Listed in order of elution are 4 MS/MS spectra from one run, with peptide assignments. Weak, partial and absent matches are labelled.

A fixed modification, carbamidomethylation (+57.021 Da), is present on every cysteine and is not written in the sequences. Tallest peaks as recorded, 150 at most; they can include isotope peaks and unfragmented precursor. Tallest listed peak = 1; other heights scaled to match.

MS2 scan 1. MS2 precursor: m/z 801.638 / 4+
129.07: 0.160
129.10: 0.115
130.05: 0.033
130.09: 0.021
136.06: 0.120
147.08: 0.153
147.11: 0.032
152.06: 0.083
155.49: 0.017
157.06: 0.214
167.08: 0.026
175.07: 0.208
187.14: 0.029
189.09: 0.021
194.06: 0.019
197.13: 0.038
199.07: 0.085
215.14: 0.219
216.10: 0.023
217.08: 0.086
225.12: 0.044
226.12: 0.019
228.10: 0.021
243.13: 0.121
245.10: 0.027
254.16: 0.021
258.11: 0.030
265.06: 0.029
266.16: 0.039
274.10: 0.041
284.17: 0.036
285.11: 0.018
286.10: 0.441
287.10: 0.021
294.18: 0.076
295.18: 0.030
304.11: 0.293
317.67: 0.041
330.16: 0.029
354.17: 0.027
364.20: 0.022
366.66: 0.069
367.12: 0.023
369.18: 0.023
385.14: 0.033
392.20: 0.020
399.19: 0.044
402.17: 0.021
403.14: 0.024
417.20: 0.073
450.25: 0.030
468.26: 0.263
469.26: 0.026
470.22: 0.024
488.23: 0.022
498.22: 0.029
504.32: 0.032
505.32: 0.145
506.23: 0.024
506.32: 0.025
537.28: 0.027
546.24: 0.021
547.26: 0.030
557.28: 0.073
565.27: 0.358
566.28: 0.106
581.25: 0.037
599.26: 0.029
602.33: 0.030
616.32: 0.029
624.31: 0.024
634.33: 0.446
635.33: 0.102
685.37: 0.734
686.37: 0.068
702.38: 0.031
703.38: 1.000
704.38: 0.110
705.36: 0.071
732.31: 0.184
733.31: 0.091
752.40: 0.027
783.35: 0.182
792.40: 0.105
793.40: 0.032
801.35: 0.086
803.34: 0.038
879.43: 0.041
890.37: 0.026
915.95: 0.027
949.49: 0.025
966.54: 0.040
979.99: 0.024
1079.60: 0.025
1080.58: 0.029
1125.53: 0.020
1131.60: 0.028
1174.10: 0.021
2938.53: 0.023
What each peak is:
147.11	y1
284.17	y2
468.26	y4
732.31	y6
366.66	y6^2
803.34	y7
402.17	y7^2
890.37	y8
175.07	b2
304.11	b3
417.20	b4
546.24	b5
949.49	b18^2
129.10	y1-H2O
130.09	y1-NH3
266.16	y2-H2O
354.17	y3-NH3
450.25	y4-H2O
226.12	y4-NH3^2
537.28	y5-H3PO4
634.33	y6-H3PO4
317.67	y6-H3PO4^2
705.36	y7-H3PO4
792.40	y8-H3PO4
879.43	y9-H3PO4
915.95	y18-H3PO4^2
979.99	y19-H3PO4^2
157.06	b2-H2O
286.10	b3-H2O
399.19	b4-H2O
147.08	a2
274.10	internal GDT
330.16	internal SEL
403.14	internal EGDT
624.31	internal PRPSAD
469.26	y4 M+1
635.33	y6-H3PO4 M+1
733.31	y6 M+1
793.40	y8-H3PO4 M+1
Peptide: SSELEGDTITLKPRPSADLTNSSAPS(+79.97)PSHK at M+1
Posterior probability: 0.99
Other candidates: -
Theoretical neutral mass: 3201.5191 Da

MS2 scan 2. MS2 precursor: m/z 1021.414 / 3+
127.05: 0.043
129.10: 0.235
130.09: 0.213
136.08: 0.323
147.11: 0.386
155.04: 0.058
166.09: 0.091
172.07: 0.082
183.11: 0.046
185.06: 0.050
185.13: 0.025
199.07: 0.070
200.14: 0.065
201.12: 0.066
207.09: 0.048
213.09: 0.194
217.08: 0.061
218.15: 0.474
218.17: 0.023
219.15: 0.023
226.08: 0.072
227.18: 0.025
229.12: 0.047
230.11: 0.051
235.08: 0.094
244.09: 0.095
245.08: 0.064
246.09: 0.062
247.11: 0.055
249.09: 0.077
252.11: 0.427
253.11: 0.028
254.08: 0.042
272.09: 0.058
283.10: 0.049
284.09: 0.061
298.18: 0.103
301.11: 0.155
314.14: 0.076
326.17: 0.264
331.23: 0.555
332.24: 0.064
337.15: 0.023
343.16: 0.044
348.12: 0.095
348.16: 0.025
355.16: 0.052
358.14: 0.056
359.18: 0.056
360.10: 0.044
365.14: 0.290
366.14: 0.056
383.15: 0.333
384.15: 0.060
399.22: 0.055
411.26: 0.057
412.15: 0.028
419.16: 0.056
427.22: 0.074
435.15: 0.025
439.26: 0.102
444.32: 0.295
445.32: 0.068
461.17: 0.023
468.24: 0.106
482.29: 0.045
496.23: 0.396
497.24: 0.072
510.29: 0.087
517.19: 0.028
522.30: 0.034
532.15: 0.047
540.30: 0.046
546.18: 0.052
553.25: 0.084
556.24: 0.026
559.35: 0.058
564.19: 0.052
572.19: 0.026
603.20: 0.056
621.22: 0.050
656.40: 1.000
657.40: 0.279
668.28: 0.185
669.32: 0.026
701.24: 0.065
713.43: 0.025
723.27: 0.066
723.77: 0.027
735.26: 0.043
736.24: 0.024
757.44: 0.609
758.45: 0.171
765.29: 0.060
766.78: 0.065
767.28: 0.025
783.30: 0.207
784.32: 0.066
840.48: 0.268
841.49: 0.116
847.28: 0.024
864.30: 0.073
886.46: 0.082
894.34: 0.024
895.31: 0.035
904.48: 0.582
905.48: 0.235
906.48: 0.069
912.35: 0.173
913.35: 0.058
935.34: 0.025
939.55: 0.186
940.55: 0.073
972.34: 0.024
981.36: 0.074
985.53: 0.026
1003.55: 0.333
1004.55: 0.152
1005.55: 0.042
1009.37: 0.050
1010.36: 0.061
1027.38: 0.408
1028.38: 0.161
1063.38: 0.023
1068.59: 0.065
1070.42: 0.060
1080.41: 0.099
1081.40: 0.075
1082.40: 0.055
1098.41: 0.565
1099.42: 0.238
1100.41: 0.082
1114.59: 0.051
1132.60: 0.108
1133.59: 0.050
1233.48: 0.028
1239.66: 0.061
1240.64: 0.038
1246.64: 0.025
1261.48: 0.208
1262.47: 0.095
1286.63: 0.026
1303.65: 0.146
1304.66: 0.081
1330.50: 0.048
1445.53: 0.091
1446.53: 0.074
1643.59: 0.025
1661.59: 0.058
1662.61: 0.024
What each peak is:
147.11	y1
218.15	y2
331.23	y3
444.32	y4
559.35	y5
656.40	y6
757.44	y7
904.48	y8
1003.55	y9
1132.60	y10
1246.64	y11
1303.65	y12
252.11	b2
383.15	b3
496.23	b4
553.25	b5
668.28	b6
783.30	b7
912.35	b8
1027.38	b9
1098.41	b10
1261.48	b11
129.10	y1-H2O
130.09	y1-NH3
200.14	y2-H2O
201.12	y2-NH3
840.48	y8-CH4SO
886.46	y8-H2O
939.55	y9-CH4SO
985.53	y9-H2O
1068.59	y10-CH4SO
1114.59	y10-H2O
1239.66	y12-CH4SO
1286.63	y12-NH3
235.08	b2-NH3
365.14	b3-H2O
894.34	b8-H2O
1009.37	b9-H2O
1080.41	b10-H2O
1081.40	b10-NH3
1330.50	b12-H3PO4
1445.53	b13-H3PO4
723.27	b13-H3PO4^2
766.78	b14-H3PO4^2
1661.59	b15-H3PO4
981.36	b18-H3PO4^2
468.24	a4
1070.42	a10
1233.48	a11
172.07	internal GN
185.13	internal LA
199.07	internal SE-H2O
213.09	internal PD
217.08	internal SE
226.08	internal NE-H2O
227.18	internal IL
229.12	internal EV
244.09	internal NE
245.08	internal DE
246.09	internal NM
247.11	internal VM(+15.99)
249.09	internal M(+15.99)T
283.10	internal EGN-H2O
301.11	internal EGN
314.14	internal TPD
326.17	internal PDI
343.16	internal NEV
348.16	internal VM(+15.99)T
359.18	internal NMI
360.10	internal DDE
427.22	internal TPDI
439.26	internal PDIL
461.17	internal M(+15.99)TPD
510.29	internal PDILA
136.08	immonium Y
219.15	y2 M+1
253.11	b2 M+1
332.24	y3 M+1
366.14	b3-H2O M+1
384.15	b3 M+1
445.32	y4 M+1
497.24	b4 M+1
657.40	y6 M+1
723.77	b13-H3PO4^2 M+1
758.45	y7 M+1
767.28	b14-H3PO4^2 M+1
841.49	y8-CH4SO M+1
905.48	y8 M+1
906.48	y8 M+2
913.35	b8 M+1
940.55	y9-CH4SO M+1
1004.55	y9 M+1
1028.38	b9 M+1
1082.40	b10-NH3 M+1
1099.42	b10 M+1
1100.41	b10 M+2
1133.59	y10 M+1
1262.47	b11 M+1
1304.66	y12 M+1
1446.53	b13-H3PO4 M+1
1662.61	b15-H3PO4 M+1
Peptide: HNMIGDDEDAYS(+79.97)DSEGNEVM(+15.99)TPDILAK
Posterior probability: 0.80
Other candidates: HNMIGDDEDAYSDS(+79.97)EGNEVM(+15.99)TPDILAK (0.15)
Positional isomers that this scan does not fully resolve.

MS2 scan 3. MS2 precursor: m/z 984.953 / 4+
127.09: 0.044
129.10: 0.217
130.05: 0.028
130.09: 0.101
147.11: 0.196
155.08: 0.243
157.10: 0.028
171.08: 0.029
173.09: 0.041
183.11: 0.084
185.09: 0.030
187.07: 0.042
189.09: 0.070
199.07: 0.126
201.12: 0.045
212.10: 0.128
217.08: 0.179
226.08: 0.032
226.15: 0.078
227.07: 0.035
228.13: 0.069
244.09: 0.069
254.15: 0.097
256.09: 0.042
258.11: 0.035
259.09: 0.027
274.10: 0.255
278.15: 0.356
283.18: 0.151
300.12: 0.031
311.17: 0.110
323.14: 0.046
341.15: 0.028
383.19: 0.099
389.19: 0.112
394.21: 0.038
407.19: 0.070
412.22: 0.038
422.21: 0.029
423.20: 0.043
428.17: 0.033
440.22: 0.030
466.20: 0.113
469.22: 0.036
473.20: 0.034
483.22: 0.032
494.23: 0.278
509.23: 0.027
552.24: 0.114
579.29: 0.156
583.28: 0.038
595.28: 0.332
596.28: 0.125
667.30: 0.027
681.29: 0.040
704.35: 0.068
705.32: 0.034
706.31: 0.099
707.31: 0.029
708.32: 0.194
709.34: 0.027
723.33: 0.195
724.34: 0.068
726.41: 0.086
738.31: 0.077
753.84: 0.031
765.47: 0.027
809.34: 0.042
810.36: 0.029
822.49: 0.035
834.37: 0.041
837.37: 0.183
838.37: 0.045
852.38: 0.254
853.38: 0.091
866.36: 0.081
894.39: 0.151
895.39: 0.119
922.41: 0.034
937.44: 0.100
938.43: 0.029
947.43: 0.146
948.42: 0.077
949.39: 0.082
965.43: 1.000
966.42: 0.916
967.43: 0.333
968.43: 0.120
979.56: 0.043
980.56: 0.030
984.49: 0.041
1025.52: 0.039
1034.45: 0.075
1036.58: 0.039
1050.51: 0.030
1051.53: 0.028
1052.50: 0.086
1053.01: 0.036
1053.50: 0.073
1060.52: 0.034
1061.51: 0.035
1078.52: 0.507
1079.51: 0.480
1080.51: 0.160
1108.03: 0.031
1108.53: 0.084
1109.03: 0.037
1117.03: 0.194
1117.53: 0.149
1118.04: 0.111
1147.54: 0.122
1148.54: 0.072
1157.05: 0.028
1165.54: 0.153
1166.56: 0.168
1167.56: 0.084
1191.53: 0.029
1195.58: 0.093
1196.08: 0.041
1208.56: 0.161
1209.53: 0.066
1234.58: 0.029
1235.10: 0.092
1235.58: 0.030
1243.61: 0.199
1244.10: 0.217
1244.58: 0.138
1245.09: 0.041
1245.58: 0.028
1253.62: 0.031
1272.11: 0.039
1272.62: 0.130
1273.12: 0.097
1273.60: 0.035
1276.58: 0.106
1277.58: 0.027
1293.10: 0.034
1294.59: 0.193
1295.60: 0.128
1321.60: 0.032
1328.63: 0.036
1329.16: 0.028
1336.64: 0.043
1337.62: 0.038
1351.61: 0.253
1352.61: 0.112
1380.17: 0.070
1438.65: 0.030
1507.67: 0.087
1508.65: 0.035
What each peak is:
147.11	y1
278.15	y2
407.19	y3
494.23	y4
595.28	y5
723.33	y6
852.38	y7
1208.56	y10
157.10	b2
466.20	b5
579.29	b6
708.32	b7
837.37	b8
894.39	b9
965.43	b10
483.22	b10^2
1078.52	b11
1165.54	b12
583.28	b12^2
1294.59	b13
1351.61	b14
130.09	y1-NH3
389.19	y3-H2O
705.32	y6-H2O
706.31	y6-NH3
834.37	y7-H2O
949.39	y8-NH3
1507.67	y13-H3PO4
1052.50	y18-H3PO4^2
1117.03	y19-H3PO4^2
1166.56	y20-H3PO4^2
1243.61	y22-H3PO4^2
1272.11	y23-H3PO4^2
1336.64	y24-H3PO4^2
1380.17	y25-H3PO4^2
1147.54	b12-H2O
1276.58	b13-H2O
667.30	b14-H2O^2
129.10	a2
937.44	a10
1050.51	a11
127.09	internal GP-CO
155.08	internal GP
171.08	internal TS-H2O
183.11	internal LS-H2O
187.07	internal EG
189.09	internal TS
199.07	internal SE-H2O
201.12	internal LS
212.10	internal GPG
217.08	internal SE
226.08	internal NE-H2O
228.13	internal IN
244.09	internal NE
254.15	internal PGV
256.09	internal SEG-H2O
258.11	internal EQ
259.09	internal EE
274.10	internal SEG
311.17	internal GPGV
341.15	internal EGPG
383.19	internal PGVE
423.20	internal GDHL
473.20	internal NEQT
509.23	internal HLEE
596.28	y5 M+1
707.31	y6-NH3 M+1
724.34	y6 M+1
853.38	y7 M+1
895.39	b9 M+1
938.43	a10 M+1
1051.53	a11 M+1
1053.01	y18-H3PO4^2 M+1
1117.53	y19-H3PO4^2 M+1
1118.04	y19-H3PO4^2 M+2
1272.62	y23-H3PO4^2 M+1
1273.12	y23-H3PO4^2 M+2
1277.58	b13-H2O M+1
1295.60	b13 M+1
1352.61	b14 M+1
Peptide: GVGDHLEEGALSEGPGVELLRVDS(+79.97)TEEINEQTSEMK at M+2
Posterior probability: 0.80
Other candidates: GVGDHLEEGALSEGPGVELLRVDST(+79.97)EEINEQTSEMK at M+2 (0.20)
Positional isomers that this scan does not fully resolve.

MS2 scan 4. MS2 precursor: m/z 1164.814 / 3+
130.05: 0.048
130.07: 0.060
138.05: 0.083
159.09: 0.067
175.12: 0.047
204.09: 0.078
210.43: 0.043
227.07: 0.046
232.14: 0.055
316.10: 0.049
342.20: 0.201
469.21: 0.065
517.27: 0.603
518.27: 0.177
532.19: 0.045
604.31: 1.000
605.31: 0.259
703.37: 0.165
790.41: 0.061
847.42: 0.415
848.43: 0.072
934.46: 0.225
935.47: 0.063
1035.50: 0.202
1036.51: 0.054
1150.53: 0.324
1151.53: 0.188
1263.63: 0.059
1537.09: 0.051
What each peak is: none made
Peptide: unidentified

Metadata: This sample is of Mus musculus origin. The study tests whether the sulforaphane complex SFX-01 inhibits hyperactive Shp2 in a Ptpn11 D61G mouse model of Noonan syndrome. For phosphoproteomics, CD11b+ myeloid bone marrow cells from wild-type or Ptpn11 D61G heterozygous mice were treated with PBS or 10 µM SFX-01 for 2 h, and their phosphopeptides were profiled. Conditions of this sample: material: CD11b+ myeloid bone marrow cells; genotype: Ptpn11 D61G heterozygous; time: 2 h; medium: serum-free medium; extract: TiO2-enriched phosphopeptides. Protease for the digest: trypsin. Note that the instrument was Q Exactive.